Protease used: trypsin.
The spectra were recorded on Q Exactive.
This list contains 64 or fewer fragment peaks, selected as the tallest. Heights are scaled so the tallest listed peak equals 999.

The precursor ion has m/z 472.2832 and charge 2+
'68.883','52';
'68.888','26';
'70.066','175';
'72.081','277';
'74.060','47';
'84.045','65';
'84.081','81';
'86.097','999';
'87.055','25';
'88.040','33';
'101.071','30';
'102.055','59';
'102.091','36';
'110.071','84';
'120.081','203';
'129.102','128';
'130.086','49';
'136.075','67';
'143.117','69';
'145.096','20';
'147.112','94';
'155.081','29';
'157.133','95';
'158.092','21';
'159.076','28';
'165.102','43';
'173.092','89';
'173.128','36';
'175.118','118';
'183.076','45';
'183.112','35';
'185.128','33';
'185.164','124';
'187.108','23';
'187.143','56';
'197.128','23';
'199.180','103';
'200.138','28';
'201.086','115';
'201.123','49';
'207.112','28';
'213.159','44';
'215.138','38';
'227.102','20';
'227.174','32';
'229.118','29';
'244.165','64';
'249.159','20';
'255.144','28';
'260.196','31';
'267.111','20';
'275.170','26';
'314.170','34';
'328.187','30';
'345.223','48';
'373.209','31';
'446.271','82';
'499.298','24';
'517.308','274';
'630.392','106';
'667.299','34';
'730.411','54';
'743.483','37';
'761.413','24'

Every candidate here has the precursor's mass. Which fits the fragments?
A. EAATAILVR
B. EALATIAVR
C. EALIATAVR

Candidate C. b and y ion matches: 3 for A, 6 for B and 8 for C.

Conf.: 99%
Explained peaks:
72.081	imm. V
74.060	imm. T
84.045	imm. E-H2O
86.097	imm. L/I
102.055	a1
157.133	int AL-CO
158.092	y1-NH3
173.092	a2
175.118	y1
183.076	b2-H2O
185.128	int AL
199.180	int LI-CO
201.086	b2
227.174	int LI
314.170	b3
345.223	y3
446.271	y4
499.298	y5-H2O
517.308	y5
630.392	y6
743.483	y7